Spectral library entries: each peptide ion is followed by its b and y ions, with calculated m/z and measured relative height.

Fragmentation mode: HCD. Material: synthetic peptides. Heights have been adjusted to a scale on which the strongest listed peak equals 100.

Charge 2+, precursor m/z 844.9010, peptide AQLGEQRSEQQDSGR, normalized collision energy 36
175.119 17 y(1)
200.103 45 b(2)
232.140 5 y(2)
313.187 6 b(3)
319.172 100 y(3)
370.208 2 b(4)
434.199 8 y(4)
499.251 2 b(5)
531.750 3 y(9)^2
562.258 5 y(5)
595.779 26 y(10)^2
660.300 1 y(11)^2
688.811 3 y(12)^2
690.317 15 y(6)
745.353 6 y(13)^2
783.411 5 b(7)
809.382 2 y(14)^2
819.359 8 y(7)
870.443 2 b(8)
906.391 21 y(8)
999.485 11 b(9)
1127.544 5 b(10)
1255.603 4 b(11)
1370.630 39 b(12)
1514.683 2 b(14)

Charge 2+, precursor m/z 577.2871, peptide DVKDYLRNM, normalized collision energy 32
150.058 2 y(1)
215.103 4 b(2)
264.101 2 y(2)
343.198 2 b(3)
420.202 8 y(3)
445.740 2 b(7)^2
458.225 7 b(4)
470.239 58 y(7)^2
502.762 2 b(8)^2
519.774 16 y(8)^2
533.286 13 y(4)
621.288 2 b(5)
696.350 45 y(5)
811.377 100 y(6)
939.472 35 y(7)

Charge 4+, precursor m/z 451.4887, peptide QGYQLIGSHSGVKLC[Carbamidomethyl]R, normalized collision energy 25
319.508 2 y(8)^3
335.150 1 y(2)
348.519 2 y(9)^3
349.151 7 b(3)
367.526 20 y(10)^3
405.221 23 y(11)^3
410.229 4 y(7)^2
442.915 9 y(12)^3
448.234 3 y(3)
477.209 7 b(4)
478.758 6 y(8)^2
485.601 1 y(13)^3
522.274 8 y(9)^2
539.956 1 y(14)^3
550.785 100 y(10)^2
558.963 1 y(15)^3
576.329 2 y(4)
590.293 9 b(5)
607.327 23 y(11)^2
663.869 7 y(12)^2
732.419 2 y(6)
819.451 3 y(7)